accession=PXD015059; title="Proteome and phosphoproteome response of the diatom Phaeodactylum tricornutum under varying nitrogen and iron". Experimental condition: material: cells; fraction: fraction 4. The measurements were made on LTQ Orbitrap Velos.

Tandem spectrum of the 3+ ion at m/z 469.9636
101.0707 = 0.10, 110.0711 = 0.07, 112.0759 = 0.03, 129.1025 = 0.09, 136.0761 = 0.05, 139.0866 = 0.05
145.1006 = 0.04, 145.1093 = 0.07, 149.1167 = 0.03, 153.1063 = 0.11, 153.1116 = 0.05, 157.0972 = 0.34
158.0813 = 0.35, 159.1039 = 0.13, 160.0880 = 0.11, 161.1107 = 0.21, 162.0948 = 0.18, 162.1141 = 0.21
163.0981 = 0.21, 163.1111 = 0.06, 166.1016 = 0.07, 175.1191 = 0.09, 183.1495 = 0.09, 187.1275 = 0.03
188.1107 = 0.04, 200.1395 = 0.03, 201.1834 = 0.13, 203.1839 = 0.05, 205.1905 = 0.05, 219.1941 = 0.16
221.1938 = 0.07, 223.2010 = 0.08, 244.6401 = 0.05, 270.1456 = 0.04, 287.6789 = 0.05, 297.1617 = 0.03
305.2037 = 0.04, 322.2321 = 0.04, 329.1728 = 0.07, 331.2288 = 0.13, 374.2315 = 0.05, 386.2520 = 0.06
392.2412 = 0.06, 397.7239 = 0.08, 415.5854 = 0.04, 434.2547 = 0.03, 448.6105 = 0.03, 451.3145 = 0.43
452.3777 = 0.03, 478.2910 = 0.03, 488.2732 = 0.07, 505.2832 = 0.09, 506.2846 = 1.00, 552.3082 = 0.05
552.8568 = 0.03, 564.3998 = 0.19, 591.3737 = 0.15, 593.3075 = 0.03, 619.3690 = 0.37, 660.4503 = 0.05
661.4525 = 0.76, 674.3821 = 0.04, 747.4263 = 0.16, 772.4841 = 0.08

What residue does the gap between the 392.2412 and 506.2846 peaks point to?
The residue matching the gap of 114.0434 is asparagine (N), residue mass 114.0429.

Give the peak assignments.
101.0707 immonium Q | 331.2288 y3++ | 392.2412 b1 | 451.3145 y1 | 478.2910 a2 | 488.2732 b2-H2O | 506.2846 b2 | 564.3998 y2 | 591.3737 a3 | 619.3690 b3 | 661.4525 y3 | 747.4263 b4 | 772.4841 y4-NH3

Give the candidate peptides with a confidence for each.
(+304.21)-SNIQPLK(+304.21)
Assignment confidence: firm

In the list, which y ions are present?
y1, y2 and y3.

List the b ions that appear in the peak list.
b1, b2, b3 and b4.